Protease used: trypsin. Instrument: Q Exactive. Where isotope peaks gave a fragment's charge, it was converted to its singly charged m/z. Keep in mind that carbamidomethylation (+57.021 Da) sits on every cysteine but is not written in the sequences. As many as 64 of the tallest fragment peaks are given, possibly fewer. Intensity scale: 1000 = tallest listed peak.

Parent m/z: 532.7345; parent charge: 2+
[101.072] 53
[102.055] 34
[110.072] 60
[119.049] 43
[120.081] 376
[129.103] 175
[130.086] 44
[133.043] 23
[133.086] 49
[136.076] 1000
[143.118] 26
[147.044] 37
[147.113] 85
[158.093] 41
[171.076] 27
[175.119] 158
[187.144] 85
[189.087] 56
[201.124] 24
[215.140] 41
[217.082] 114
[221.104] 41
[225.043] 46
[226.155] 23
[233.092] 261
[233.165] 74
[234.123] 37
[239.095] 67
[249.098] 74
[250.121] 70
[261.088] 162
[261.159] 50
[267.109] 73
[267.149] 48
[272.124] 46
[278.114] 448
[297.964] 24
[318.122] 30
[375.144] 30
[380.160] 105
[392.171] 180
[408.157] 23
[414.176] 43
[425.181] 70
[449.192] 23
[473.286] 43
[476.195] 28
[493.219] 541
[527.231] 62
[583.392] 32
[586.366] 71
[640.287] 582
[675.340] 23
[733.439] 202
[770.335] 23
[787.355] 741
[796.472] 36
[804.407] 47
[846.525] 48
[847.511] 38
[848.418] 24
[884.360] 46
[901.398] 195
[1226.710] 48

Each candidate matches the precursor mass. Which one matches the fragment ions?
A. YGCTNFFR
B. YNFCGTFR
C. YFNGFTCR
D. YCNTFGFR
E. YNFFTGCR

Best fit: E
Matching the b and y ions to the spectrum gives 2 for A, 6 for B, 4 for C, 2 for D and 8 for E.

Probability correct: 0.99
Ions assigned: Imm-Y (136.076), y6 (787.355), y5 (640.287), y4 (493.219), b2 (278.114), Imm-F (120.081), y7 (901.398), y3 (392.171), b2-NH3 (261.088), y1 (175.119), a2 (250.121), b3 (425.181), y1-NH3 (158.093), y2-NH3 (318.122), y3-NH3 (375.144), y4-NH3 (476.195), Imm-C(cam) (133.043), y6-NH3 (770.335), b3-NH3 (408.157)